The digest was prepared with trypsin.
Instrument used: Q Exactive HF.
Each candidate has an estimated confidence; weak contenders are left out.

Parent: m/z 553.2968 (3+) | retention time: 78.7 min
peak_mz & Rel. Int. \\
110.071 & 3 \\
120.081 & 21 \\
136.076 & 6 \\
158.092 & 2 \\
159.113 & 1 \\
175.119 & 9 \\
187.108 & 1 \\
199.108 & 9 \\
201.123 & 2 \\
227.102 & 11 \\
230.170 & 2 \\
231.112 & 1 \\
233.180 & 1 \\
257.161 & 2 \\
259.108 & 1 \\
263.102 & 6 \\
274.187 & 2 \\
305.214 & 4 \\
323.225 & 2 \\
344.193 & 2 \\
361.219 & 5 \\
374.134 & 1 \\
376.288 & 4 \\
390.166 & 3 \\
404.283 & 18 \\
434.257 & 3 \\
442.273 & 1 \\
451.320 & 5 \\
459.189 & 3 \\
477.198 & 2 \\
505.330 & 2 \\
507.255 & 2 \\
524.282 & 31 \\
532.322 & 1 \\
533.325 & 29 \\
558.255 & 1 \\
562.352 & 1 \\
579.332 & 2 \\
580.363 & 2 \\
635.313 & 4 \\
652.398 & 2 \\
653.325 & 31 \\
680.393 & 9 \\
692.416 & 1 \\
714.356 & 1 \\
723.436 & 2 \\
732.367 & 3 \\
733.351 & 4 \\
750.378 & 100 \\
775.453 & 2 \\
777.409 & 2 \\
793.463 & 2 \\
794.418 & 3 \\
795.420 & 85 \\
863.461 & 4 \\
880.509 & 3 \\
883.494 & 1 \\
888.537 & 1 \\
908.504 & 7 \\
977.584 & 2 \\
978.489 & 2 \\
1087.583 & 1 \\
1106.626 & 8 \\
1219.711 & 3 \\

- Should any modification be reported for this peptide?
  Yes, report a TMTpro tag on the N-terminus.

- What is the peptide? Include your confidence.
  [+304.2071]-VEFDLPEYSVR - confident

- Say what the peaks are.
  750.378 → y6+
795.420 → b4+
653.325 → y5+
524.282 → y4+
533.325 → b2+
120.081 → imm(F)
404.283 → b1+
227.102 → internal PE
199.108 → internal PE-CO
175.119 → y1+
680.393 → b3+
908.504 → b5+
136.076 → imm(Y)
263.102 → internal FD
361.219 → y3+
863.461 → y7+
376.288 → a1+
635.313 → y5-H2O+
305.214 → cleaved tag
733.351 → y6-NH3+
732.367 → y6-H2O+
390.166 → internal PEY
880.509 → a5+
978.489 → y8+
507.255 → y4-NH3+
505.330 → a2+
477.198 → internal PEYS
257.161 → y2-NH3+
158.092 → y1-NH3+
652.398 → a3+
274.187 → y2+
344.193 → y3-NH3+
777.409 → b4-H2O+
187.108 → internal SV
159.113 → internal SV-CO

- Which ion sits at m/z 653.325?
  m/z 653.325 is due to y5+, that is, the last 5 residues (EYSVR), charge 1+.